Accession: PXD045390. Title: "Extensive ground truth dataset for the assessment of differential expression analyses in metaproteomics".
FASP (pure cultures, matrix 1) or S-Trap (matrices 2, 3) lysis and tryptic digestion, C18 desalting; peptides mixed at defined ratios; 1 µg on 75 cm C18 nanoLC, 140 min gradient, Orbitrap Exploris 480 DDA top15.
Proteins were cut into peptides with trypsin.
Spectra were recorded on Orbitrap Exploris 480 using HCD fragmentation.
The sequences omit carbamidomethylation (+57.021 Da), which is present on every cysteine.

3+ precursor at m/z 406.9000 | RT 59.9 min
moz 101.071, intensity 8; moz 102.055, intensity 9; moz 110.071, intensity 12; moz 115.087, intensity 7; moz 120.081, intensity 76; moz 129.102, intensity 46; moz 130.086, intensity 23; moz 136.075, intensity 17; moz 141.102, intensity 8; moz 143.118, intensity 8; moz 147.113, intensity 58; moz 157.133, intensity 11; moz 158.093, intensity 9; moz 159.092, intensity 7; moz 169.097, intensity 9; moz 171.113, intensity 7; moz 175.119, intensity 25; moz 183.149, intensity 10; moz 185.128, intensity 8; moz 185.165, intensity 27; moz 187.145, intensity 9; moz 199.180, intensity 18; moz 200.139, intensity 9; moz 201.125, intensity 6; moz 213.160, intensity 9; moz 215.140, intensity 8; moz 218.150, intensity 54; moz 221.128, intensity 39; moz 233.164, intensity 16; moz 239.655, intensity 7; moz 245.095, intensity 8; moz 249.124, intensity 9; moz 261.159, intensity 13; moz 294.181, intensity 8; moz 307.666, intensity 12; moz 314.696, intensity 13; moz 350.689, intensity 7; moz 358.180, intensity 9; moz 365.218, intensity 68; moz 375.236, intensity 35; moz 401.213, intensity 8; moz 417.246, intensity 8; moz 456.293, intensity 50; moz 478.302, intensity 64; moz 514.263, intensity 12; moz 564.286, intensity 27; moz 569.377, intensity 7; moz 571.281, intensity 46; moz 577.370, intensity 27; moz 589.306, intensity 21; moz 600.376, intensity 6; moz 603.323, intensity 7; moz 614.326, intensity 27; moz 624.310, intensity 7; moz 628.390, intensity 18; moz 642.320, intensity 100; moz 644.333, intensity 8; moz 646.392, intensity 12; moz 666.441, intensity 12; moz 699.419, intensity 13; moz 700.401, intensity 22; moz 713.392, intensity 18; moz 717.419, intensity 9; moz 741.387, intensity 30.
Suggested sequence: LREDGAVIFAK (near certain)
Modifications: none | Monoisotopic mass: 1217.6768 Da | Share of listed intensity explained: 60% | Backbone bonds with an ion: 7 of 10 | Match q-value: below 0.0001 | Neutral mass: 1217.678 Da | Order not fixed by the main ion series: L1-D4
Peak labels: 147.113 y1, 218.150 y2, 365.218 y3, 478.302 y4, 239.655 y4 2+, 577.370 y5, 514.263 b4, 571.281 b5, 642.320 b6, 741.387 b7, 129.102 y1-H2O, 130.086 y1-NH3, 200.139 y2-H2O, 201.125 y2-NH3, 249.124 b4-NH3 2+, 624.310 b6-H2O, 614.326 a6, 713.392 a7, 143.118 internal AV-CO, 171.113 internal AV, 185.165 internal VI-CO, 213.160 internal VI, 233.164 internal IF-CO, 261.159 internal IF, 102.055 immonium E, 120.081 immonium F